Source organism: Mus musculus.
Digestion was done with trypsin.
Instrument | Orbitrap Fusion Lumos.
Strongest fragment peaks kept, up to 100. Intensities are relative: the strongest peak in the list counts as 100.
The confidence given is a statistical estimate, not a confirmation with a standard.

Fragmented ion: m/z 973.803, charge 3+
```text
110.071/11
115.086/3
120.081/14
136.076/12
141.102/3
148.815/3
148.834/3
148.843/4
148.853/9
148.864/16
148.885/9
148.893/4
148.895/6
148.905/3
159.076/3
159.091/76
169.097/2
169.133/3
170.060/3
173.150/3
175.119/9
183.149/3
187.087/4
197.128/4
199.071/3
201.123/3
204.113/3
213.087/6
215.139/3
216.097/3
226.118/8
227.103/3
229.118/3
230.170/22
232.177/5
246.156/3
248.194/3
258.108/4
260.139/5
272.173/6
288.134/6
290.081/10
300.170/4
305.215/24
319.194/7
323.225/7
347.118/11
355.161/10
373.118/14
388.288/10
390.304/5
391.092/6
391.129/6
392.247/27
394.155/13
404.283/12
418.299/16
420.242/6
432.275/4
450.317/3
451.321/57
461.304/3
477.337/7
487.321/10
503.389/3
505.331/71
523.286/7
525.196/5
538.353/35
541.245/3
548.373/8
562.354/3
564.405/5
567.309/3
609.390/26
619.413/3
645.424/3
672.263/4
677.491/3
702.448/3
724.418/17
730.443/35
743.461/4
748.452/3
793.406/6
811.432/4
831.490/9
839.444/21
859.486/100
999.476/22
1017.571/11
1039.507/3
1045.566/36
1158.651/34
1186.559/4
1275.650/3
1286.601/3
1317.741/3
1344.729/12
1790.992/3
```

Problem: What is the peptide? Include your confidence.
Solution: (+304.21)-SLPQEWLWC(+57.02)ETWC(+57.02)DDASK(+304.21)
Match confidence: very high, 99%

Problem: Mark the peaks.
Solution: y1 +K(+304.21) = 451.321 | y2 +S = 538.353 | y3 +A = 609.390 | y4 +D = 724.418 | y5 +D = 839.444 | y6 +C(+57.02) = 999.476 | y8 +TW = 1286.601 | b1 +(+304.21)-S = 392.247 | b2 +L = 505.331 | b4 +PQ = 730.443 | b5 +E = 859.486 | b6 +W = 1045.566 | b7 +L = 1158.651 | b8 +W = 1344.729 | b2-H2O = 487.321 | a2 = 477.337 | a4 = 702.448 | a5 = 831.490 | a6 = 1017.571 | int(AS) = 159.076 | int(PQ) = 226.118 | int(QE) = 258.108 | int(TW-CO) = 260.139 | int(TW) = 288.134 | int(C(+57.02)E) = 290.081 | int(WL) = 300.170 | int(WC(+57.02)) = 347.118 | int(PQE) = 355.161 | int(C(+57.02)ET-H2O) = 373.118 | int(C(+57.02)DD) = 391.092 | int(C(+57.02)ET) = 391.129 | int(PQEW) = 541.245 | imm(W) = 159.091 | whole tag = 305.215

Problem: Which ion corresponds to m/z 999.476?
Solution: m/z: 999.476 | Ion: y6 | Description: the last 6 residues (CDDASK), charge 1+

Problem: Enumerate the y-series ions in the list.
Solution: y1, y2, y3, y4, y5, y6 and y8.